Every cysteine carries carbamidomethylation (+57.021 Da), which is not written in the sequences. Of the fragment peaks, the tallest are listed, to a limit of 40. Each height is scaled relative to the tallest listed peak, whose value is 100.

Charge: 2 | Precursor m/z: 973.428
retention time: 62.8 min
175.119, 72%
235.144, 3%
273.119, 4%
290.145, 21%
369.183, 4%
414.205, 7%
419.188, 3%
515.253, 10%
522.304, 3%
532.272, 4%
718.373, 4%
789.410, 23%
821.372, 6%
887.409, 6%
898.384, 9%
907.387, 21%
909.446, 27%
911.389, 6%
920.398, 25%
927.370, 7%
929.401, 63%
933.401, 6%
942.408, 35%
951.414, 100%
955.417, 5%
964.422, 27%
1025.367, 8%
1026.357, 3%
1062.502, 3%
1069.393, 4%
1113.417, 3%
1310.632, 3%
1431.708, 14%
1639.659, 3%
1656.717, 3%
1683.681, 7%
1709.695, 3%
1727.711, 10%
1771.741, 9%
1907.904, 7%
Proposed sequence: unknown

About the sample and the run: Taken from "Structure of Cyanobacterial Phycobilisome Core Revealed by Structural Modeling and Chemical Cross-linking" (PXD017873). Source organism: Synechocystis sp. PCC 6803 substr. GT-S. The protease here was trypsin. Recorded on Q Exactive HF.